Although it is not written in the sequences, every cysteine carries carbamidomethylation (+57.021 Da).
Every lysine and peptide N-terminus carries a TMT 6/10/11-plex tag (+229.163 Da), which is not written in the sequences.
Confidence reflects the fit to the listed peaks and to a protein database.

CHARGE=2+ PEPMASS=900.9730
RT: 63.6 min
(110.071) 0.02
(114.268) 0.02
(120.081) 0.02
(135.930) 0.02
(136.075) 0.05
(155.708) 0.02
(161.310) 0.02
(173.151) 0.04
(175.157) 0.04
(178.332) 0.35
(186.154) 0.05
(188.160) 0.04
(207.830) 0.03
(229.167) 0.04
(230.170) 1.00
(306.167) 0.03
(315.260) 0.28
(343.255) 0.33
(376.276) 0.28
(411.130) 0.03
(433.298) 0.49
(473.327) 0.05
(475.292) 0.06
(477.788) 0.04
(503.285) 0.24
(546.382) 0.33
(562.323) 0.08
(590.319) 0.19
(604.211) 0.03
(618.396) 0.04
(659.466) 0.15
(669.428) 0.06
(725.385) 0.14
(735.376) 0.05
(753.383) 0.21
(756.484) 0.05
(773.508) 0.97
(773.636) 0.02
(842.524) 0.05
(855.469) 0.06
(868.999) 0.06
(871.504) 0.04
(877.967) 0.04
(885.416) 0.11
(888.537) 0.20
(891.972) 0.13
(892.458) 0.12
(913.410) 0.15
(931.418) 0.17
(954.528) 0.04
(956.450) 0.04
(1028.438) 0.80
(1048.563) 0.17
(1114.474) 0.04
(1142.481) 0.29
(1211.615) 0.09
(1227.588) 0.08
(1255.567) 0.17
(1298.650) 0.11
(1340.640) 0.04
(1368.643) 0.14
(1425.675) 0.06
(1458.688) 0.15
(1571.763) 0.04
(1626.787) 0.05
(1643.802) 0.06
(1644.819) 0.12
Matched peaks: 136.08 is immonium Y, 230.17 is cleaved tag, 315.26 is a1+, 343.26 is b1+, 376.28 is y1+, 411.13 is int CSY, 433.30 is y2+, 475.29 is a2+, 503.29 is b2+, 546.38 is y3+, 562.32 is a3+, 590.32 is b3+, 659.47 is y4+, 725.39 is a4+, 735.38 is b4-H2O+, 753.38 is b4+, 756.48 is y5-NH3+, 773.51 is y5+, 871.50 is y6-NH3+, 885.42 is a5+, 888.54 is y6+, 891.97 is precursor-H2O++, 892.46 is precursor-NH3++, 913.41 is b5+, 1028.44 is b6+, 1048.56 is y7+, 1142.48 is b7+, 1255.57 is b8+, 1298.65 is y9+, 1368.64 is b9+, 1425.68 is b10+, 1458.69 is y10+
Plausible peptides:
- ICSYCN[+0.9840]NILGK 99%
Modified residues: deamidation on N6 | Molecular formula: C72[13C]8H131N17[15N]2O23S2 | Theoretical neutral mass: 1799.9316 Da | Explained intensity: 79% | Cleavages seen: 10 of 10 | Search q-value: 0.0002 | Protein match: LIM domain only protein 7 (LMO7, Q8WWI1) | Species: Homo sapiens | Precursor neutral mass: 1799.931 Da

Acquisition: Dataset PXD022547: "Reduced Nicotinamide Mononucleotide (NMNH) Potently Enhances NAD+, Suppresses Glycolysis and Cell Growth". Derived from Homo sapiens. Cleaved with trypsin. Fragment spectra were generated by HCD and measured on Orbitrap Fusion Lumos.